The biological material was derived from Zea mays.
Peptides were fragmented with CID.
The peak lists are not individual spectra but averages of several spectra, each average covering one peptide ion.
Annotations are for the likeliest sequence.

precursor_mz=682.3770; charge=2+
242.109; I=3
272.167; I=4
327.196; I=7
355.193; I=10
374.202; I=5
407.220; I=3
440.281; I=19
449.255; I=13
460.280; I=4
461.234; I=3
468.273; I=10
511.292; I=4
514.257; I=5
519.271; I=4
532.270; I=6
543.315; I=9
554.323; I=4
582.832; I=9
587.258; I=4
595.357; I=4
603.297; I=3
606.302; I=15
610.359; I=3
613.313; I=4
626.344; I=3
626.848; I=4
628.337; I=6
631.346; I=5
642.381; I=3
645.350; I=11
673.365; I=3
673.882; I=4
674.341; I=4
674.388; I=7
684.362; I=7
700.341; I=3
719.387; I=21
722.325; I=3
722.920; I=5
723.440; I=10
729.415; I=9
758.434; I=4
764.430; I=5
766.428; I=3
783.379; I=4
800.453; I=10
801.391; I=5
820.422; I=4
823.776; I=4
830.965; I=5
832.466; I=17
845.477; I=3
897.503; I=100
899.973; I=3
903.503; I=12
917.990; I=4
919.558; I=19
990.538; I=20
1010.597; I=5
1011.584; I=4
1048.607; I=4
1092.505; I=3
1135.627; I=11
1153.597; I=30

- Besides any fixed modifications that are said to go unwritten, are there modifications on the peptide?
  Negative.

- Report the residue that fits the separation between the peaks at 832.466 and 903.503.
  Measured gap 71.037 versus residue mass 71.037: a match to alanine (A).

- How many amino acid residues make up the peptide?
  A total of 13 residues.

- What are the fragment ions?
  y5 at 519.27 | y6 at 606.30 | y7 at 719.39 | y8 at 832.47 | y9 at 903.50 | y10 at 990.54 | y11 at 1153.60 | b3 at 374.20 | b4 at 461.23 | b5 at 532.27 | b6 at 645.35 | b7 at 758.43 | b5-18 at 514.26 | parent-18^2 at 673.37

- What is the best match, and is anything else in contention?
  * PIYSAIISSGIDK 99%